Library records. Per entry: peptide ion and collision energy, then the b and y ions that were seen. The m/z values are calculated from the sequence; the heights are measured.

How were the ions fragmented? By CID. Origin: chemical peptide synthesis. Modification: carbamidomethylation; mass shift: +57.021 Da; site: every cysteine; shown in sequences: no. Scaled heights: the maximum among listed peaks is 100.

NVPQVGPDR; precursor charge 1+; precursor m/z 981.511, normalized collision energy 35
387.199; 5 y3+
439.230; 3 b4+
444.220; 21 y4+
538.298; 13 b5+
543.289; 28 y5+
595.320; 14 b6+
671.347; 3 y6+
692.373; 3 b7+
768.400; 100 y7+
807.400; 13 b8+
867.468; 31 y8+

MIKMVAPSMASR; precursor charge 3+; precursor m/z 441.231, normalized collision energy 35
232.618; 1 y4++
245.132; 8 b2+
262.151; 4 y2+
324.660; 100 y6++
333.188; 14 y3+
337.690; 27 b6++
360.179; 10 y7++
373.227; 1 b3+
386.216; 8 b7++
409.713; 3 y8++
429.732; 27 b8++
464.229; 9 y4+
495.253; 4 b9++
530.771; 14 b10++
539.281; 30 y10++
551.261; 13 y5+
595.823; 10 y11++
603.336; 15 b5+
648.313; 19 y6+
674.373; 58 b6+

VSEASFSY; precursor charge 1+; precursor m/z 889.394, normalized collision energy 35
269.113; 6 y2+
316.150; 13 b3+
387.187; 16 b4+
416.182; 6 y3+
474.219; 20 b5+
503.214; 19 y4+
574.251; 19 y5+
621.288; 100 b6+
703.293; 25 y6+
708.320; 75 b7+
790.325; 4 y7+